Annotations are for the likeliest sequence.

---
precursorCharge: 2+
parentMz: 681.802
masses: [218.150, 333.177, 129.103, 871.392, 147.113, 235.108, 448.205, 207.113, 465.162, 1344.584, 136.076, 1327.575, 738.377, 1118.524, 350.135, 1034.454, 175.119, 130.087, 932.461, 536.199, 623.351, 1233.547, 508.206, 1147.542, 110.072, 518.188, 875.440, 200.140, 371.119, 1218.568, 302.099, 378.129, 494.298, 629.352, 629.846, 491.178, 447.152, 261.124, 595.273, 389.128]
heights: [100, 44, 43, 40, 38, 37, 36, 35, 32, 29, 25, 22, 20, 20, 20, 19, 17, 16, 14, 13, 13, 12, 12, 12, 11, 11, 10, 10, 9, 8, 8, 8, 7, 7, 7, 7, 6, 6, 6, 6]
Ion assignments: 175.119 = y1 +R; 623.351 = y5; 738.377 = y6 +D; 875.440 = y7 +H; 932.461 = y8 +G; 1118.524 = y10 +GE; 1233.547 = y11 +N[Deamidated]; 302.099 = b3 +EN[Deamidated]G; 110.072 = immonium H; 136.076 = immonium Y
Putative peptide: EN[Deamidated]GEGHDATLYR
Match probability: 0.98
Chemical formula: C56H83N17O23
Calculated mass: 1361.5848 Da
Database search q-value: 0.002
Organism: Streptomyces rimosus

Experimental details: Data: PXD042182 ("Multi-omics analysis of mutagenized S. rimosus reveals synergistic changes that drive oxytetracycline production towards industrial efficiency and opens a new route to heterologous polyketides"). Taxonomy: Streptomyces rimosus subsp. rimosus. Recorded for this sample: material: cells. Enzyme: trypsin. Spectra from Q Exactive HF. Fragments with a clear isotope pattern were recalculated as singly charged ions.